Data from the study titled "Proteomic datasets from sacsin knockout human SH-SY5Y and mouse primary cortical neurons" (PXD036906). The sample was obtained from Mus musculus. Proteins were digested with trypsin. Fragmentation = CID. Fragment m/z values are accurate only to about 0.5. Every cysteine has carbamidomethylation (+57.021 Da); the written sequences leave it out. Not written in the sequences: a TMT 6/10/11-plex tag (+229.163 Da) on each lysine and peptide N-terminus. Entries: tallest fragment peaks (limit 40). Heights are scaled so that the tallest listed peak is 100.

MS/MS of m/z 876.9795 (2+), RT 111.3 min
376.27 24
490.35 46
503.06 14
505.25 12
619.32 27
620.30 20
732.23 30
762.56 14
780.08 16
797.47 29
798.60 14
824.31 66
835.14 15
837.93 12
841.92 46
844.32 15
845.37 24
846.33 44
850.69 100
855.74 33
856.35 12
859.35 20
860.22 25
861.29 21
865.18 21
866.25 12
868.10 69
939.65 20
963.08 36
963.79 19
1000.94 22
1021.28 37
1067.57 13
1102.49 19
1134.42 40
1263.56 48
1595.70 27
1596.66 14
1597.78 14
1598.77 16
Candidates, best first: {"GFWCQLLEGGK": "99%"}
Mods: only the fixed ones | Chemical formula: C75[13C]8H127N17[15N]2O20S | Monoisotopic mass: 1751.9435 Da | Intensity explained: 33% | Bond coverage: 6 of 10 | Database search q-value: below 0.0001 | Measured neutral mass: 1751.944 Da
Ions assigned:
y1 +K	376.27
y3 +GG	490.35
y4 +E	619.32
y5 +L	732.23
y6 +L	845.37
b4	780.08
b6 +QL	1021.28
b7 +L	1134.42
b8 +E	1263.56
parent-H2O++	868.10